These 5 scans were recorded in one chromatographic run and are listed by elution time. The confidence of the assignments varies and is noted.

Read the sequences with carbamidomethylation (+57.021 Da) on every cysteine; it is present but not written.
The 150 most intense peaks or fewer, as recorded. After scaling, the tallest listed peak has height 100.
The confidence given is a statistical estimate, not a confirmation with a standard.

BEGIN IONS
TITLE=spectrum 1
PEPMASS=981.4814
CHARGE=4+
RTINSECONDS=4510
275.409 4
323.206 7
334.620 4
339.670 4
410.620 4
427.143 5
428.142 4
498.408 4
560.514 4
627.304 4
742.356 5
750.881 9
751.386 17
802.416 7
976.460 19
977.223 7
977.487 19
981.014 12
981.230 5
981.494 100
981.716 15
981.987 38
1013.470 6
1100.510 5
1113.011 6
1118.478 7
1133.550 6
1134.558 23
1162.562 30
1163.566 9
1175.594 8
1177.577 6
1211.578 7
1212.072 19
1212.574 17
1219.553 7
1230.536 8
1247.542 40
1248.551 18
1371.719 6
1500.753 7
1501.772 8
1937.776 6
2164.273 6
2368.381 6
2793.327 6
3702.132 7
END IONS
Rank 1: KDESNPFNSVEPPKPTEEPTPTPQISVSSHSSSSAVK via the M+1 peak
Confidence: about even
Assigned peaks:
| m/z | ion |
|---|---|
| 1247.542 | b11 |
| 1162.562 | y12 |
| 1212.072 | b22(2+) iso1 |
| 976.460 | y10 |
| 1248.551 | b11 iso1 |
| 751.386 | y15(2+) iso1 |
| 1212.574 | b22(2+) iso2 |
| 750.881 | y15(2+) |
| 1163.566 | y12 iso1 |
| 1230.536 | b11-17 |
| 1211.578 | b22(2+) |
| 323.206 | PPK internal |
| 1219.553 | a11 |
| 1500.753 | y15 |
| 1013.470 | b18(2+) |
| 981.230 | parent(4+) |

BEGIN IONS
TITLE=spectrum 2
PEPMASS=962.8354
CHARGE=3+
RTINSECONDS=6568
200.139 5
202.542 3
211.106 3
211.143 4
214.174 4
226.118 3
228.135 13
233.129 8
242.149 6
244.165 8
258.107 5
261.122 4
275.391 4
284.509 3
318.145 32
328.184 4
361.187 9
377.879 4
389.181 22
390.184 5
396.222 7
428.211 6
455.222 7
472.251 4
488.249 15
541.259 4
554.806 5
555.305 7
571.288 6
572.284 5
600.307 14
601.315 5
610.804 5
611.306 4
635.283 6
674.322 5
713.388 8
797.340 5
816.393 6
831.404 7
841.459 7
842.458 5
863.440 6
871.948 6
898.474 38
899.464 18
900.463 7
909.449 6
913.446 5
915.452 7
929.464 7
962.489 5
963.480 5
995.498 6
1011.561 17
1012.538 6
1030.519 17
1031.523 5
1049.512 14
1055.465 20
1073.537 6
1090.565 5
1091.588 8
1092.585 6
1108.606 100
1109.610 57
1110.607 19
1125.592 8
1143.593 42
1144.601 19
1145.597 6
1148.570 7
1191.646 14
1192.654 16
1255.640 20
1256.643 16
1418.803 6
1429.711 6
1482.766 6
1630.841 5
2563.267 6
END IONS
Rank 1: IPNKDFDVTLPYGAVM(ox)PLGQLQNNPK via the M+1 peak
Confidence: almost certain
Modifications: oxidation on M16
Explained intensity: 73%
Source protein: Poly [ADP-ribose] polymerase (MEDL_31189, A0A8S3S8Y7)
Assigned peaks:
| m/z | ion |
|---|---|
| 1108.606 | y10 |
| 1109.610 | y10 iso1 |
| 1143.593 | b10 |
| 898.474 | y8 |
| 318.145 | PYG internal |
| 389.181 | PYGA internal |
| 1255.640 | y11 |
| 1110.607 | y10 iso2 |
| 1144.601 | b10 iso1 |
| 1030.519 | b9 |
| 1011.561 | y9 |
| 1256.643 | y11 iso1 |
| 1192.654 | y11-64 iso1 |
| 488.249 | PYGAV internal |
| 600.307 | y5 |
| 1191.646 | y11-64 |
| 228.135 | GAV internal |
| 1091.588 | y10-17 |
| 1125.592 | b10-18 |
| 244.165 | y2 |
| 233.129 | PY-28 internal |
| 713.388 | y6 |
| 841.459 | y7 |
| 396.222 | PLGQ internal |
| 455.222 | y4-17 |
| 555.305 | y10(2+) iso1 |
| 929.464 | b8 |
| 1092.585 | y10-17 iso1 |
| 635.283 | PYGAVM(ox) internal |
| 863.440 | y16-17(2+) |
| 1145.597 | b10 iso2 |
| 871.948 | y16(2+) |
| 1482.766 | y14 |
| 242.149 | QL internal |
| 554.806 | y10(2+) |
| 1031.523 | b9 iso1 |
| 842.458 | y7 iso1 |
| 1630.841 | b15 |
| 601.315 | y5 iso1 |
| 390.184 | PYGA internal iso1 |
| 472.251 | y4 |
| 211.143 | b2 |
| 261.122 | PY internal |

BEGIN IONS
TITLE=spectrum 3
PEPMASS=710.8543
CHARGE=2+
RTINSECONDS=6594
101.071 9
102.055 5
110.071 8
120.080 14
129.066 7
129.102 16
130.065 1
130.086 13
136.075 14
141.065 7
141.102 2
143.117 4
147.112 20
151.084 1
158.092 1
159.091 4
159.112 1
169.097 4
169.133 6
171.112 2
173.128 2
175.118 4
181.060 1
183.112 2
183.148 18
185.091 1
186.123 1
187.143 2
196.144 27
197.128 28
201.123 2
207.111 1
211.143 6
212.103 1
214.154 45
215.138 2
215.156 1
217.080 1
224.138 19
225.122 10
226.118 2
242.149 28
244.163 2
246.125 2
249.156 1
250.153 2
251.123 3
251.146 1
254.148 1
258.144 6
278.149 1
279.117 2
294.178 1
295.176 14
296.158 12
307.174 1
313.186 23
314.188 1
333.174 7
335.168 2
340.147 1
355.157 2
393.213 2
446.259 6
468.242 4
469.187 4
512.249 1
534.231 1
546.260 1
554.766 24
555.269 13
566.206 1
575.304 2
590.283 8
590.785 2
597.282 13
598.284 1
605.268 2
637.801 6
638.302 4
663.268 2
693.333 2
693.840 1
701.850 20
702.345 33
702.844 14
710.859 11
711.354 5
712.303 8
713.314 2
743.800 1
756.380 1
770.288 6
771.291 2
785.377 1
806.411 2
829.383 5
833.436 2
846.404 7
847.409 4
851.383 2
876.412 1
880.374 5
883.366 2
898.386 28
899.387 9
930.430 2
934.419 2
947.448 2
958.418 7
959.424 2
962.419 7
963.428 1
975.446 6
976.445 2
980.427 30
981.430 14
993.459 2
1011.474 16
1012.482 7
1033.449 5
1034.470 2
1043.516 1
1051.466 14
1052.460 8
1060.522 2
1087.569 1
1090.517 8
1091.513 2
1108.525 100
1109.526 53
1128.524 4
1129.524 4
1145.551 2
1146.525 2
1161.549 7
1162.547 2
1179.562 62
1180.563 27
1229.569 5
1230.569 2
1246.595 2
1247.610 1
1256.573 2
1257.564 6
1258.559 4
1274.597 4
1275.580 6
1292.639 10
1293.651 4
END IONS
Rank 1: QLAPIWDELGEK + a sodium ion in place of a proton (+21.982 Da) (site open)
Confidence: highly likely
Source protein: Protein disulfide-isomerase (MEDL_49254, A0A8S3TYR7)
Assigned peaks:
| m/z | ion |
|---|---|
| 1108.525 | y9 |
| 1179.562 | y10 |
| 1109.526 | y9 iso1 |
| 214.154 | a2 |
| 702.345 | parent-17(2+) |
| 242.149 | b2 |
| 898.386 | y7 |
| 1180.563 | y10 iso1 |
| 554.766 | y9(2+) |
| 313.186 | b3 |
| 701.850 | parent-18(2+) |
| 147.112 | y1 |
| 224.138 | b2-18 |
| 183.148 | PI-28 internal |
| 129.102 | y1-18 |
| 1011.474 | y8 |
| 295.176 | b3-18 |
| 702.844 | parent-17(2+) iso1 |
| 130.086 | y1-17 |
| 555.269 | y9(2+) iso1 |
| 296.158 | b3-17 |
| 710.859 | parent(2+) |
| 1292.639 | y11 |
| 225.122 | b2-17 |
| 899.387 | y7 iso1 |
| 101.071 | a1 |
| 1090.517 | y9-18 |
| 590.283 | y10(2+) |
| 846.404 | b7 |
| 958.418 | b8-17 |
| 1161.549 | y10-18 |
| 333.174 | y3 |
| 1012.482 | y8 iso1 |
| 975.446 | b8 |
| 258.144 | y2-18 |
| 1257.564 | b11-17 |
| 446.259 | y4 |
| 211.143 | PI internal |
| 711.354 | parent(2+) iso1 |
| 102.055 | immonium E |
| 880.374 | y7-18 |
| 829.383 | b7-17 |
| 1293.651 | y11 iso1 |
| 159.091 | immonium W |
| 1128.524 | b10-17 |
| 1274.597 | b11 |
| 1129.524 | b10-17 iso1 |
| 847.409 | b7 iso1 |
| 1258.559 | b11-17 iso1 |
| 169.097 | AP internal |
| 143.117 | LG-28 internal |
| 993.459 | y8-18 |
| 141.102 | AP-28 internal |
| 575.304 | y5 |
| 1091.513 | y9-18 iso1 |
| 1246.595 | a11 |
| 1145.551 | b10 |
| 590.785 | y10(2+) iso1 |
| 663.268 | PIWD(na)E internal |
| 959.424 | b8-17 iso1 |
| 393.213 | b4-17 |
| 171.112 | LG internal |
| 1162.547 | y10-18 iso1 |
| 976.445 | b8 iso1 |
| 534.231 | PIWD(na) internal |
| 215.156 | a2 iso1 |
| 314.188 | b3 iso1 |

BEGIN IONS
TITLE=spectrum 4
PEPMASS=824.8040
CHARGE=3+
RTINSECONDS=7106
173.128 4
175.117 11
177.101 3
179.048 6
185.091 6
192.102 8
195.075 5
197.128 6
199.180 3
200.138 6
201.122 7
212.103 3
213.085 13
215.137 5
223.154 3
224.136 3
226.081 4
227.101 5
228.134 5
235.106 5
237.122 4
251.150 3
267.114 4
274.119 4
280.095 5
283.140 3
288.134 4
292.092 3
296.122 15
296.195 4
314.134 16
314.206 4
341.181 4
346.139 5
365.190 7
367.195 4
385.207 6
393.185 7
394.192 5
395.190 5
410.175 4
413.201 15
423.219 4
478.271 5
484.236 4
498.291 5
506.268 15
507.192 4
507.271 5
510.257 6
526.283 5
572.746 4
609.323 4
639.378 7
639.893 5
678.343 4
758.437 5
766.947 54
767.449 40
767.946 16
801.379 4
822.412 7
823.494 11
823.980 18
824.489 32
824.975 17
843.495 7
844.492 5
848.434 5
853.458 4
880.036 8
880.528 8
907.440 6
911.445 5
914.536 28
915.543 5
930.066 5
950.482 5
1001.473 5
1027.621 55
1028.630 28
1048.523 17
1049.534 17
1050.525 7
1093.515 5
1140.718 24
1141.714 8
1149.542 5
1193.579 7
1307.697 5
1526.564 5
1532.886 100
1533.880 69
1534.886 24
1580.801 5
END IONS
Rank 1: VSNPDTVLLPGTHILANNITLLR via the M+1 peak
Confidence: highly likely
Modifications: none
Explained intensity: 65%
Source protein: Tyrosine--tRNA ligase (MEDL_60490, A0A8S3URK9)
Assigned peaks:
| m/z | ion |
|---|---|
| 1532.886 | y14 |
| 1533.880 | y14 iso1 |
| 1027.621 | y9 |
| 766.947 | y14(2+) |
| 767.449 | y14(2+) iso1 |
| 914.536 | y8 |
| 1028.630 | y9 iso1 |
| 1140.718 | y10 |
| 1534.886 | y14 iso2 |
| 314.134 | PDT internal |
| 767.946 | y14(2+) iso2 |
| 296.122 | PDT-18 internal |
| 413.201 | PDTV internal |
| 506.268 | PGTHI internal |
| 213.085 | PD internal |
| 175.117 | y1 |
| 1141.714 | y10 iso1 |
| 880.036 | y16(2+) |
| 843.495 | y7 |
| 201.122 | TV internal |
| 639.378 | y11(2+) |
| 393.185 | PGTH internal |
| 185.091 | PD-28 internal |
| 200.138 | NI-28 internal |
| 197.128 | IT-18 internal |
| 526.283 | PDTVL internal |
| 215.137 | IT internal |
| 758.437 | y14-17(2+) |
| 844.492 | y7 iso1 |
| 228.134 | NI internal |
| 507.271 | PGTHI internal iso1 |
| 915.543 | y8 iso1 |
| 296.195 | TVL-18 internal |
| 314.206 | TVL internal |
| 173.128 | TV-28 internal |
| 251.150 | HI internal |
| 283.140 | b3-18 |
| 223.154 | HI-28 internal |
| 212.103 | NP internal |

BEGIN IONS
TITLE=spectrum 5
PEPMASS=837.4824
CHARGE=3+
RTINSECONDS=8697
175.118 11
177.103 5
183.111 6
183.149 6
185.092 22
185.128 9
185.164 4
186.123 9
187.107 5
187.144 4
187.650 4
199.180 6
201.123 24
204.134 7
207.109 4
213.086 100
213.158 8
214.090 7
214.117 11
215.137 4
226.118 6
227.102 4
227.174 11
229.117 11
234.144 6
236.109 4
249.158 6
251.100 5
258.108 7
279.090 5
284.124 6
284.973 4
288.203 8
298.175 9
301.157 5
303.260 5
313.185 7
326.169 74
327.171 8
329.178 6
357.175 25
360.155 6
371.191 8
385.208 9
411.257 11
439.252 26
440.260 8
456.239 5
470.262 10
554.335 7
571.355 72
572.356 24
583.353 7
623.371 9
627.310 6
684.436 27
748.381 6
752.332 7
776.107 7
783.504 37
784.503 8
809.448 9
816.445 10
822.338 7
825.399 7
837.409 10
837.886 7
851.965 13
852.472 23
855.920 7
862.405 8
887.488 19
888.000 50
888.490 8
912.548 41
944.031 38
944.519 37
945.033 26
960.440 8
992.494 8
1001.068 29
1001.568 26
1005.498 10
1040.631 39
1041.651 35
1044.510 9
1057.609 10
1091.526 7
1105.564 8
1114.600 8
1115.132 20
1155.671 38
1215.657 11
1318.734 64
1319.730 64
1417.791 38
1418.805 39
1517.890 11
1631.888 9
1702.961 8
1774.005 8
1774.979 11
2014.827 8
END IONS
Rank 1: LAPDIILAADVVYDKEVIPSLVR via the M+1 peak
Confidence: almost certain
Modifications: none
Explained intensity: 51%
Assigned peaks:
| m/z | ion |
|---|---|
| 326.169 | PDI internal |
| 571.355 | y5 |
| 1318.734 | y11 |
| 1319.730 | y11 iso1 |
| 912.548 | y8 |
| 1040.631 | y9 |
| 1418.805 | y12 iso1 |
| 944.031 | y17(2+) |
| 1155.671 | y10 |
| 1417.791 | y12 |
| 783.504 | y7 |
| 684.436 | y6 |
| 439.252 | PDII internal |
| 357.175 | AADV internal |
| 572.356 | y5 iso1 |
| 852.472 | y15(2+) iso1 |
| 887.488 | y16(2+) |
| 851.965 | y15(2+) |
| 175.118 | y1 |
| 411.257 | IPSL internal |
| 816.445 | y14(2+) |
| 298.175 | IPS internal |
| 623.371 | b6 |
| 1631.888 | y14 |
| 185.128 | b2 |
| 385.208 | ADVV internal |
| 327.171 | PDI internal iso1 |
| 371.191 | LAAD internal |
| 784.503 | y7 iso1 |
| 554.335 | y5-17 |
| 258.108 | AAD internal |
| 284.124 | APD internal |

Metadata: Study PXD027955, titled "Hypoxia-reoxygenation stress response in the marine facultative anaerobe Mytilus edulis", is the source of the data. Sample origin: Mytilus edulis. Sample details: material: digestive gland mitochondria; extract: phosphoprotein enrichment; treatment: normoxic control. Peptides were produced with trypsin as the protease. MS instrument: Q Exactive.